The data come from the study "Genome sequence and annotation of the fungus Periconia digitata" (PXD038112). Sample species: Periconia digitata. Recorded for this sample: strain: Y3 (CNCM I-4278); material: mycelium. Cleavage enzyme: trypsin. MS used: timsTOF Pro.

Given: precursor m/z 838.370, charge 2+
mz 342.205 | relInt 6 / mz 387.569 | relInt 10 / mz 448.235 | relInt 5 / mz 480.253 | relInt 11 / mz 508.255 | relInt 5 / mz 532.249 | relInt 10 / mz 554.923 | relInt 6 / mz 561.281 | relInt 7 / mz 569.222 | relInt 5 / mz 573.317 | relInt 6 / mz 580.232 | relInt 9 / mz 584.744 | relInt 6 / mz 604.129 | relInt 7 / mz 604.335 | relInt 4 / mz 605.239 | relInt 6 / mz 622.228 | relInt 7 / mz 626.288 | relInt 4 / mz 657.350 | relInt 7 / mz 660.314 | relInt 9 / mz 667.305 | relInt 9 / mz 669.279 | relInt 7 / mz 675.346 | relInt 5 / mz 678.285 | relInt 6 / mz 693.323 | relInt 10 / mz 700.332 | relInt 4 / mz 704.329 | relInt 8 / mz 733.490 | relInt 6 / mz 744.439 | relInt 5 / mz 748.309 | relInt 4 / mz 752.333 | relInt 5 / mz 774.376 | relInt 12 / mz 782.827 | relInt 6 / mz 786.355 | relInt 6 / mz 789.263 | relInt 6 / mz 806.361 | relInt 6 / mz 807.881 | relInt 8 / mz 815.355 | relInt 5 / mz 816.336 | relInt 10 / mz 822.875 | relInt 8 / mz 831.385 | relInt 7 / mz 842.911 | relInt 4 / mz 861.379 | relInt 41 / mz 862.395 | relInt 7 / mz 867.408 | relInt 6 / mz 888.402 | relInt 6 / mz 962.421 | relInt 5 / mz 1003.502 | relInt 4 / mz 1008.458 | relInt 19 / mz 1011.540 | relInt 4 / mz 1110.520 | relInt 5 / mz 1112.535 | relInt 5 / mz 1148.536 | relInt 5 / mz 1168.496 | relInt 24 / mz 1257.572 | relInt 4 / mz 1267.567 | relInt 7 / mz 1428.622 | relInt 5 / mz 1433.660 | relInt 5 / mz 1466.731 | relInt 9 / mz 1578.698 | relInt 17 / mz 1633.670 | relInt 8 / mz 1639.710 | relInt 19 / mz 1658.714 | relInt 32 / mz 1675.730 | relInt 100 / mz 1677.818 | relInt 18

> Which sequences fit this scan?
  GFGFVC(+57.02)FSNPDEATK	very strong, 99%

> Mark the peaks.
1675.730	p
861.379	y8
1168.496	y10
1008.458	y9
774.376	y7
660.314	y6
1267.567	y11
584.744	y10++
508.255	b5
448.235	y4
815.355	b7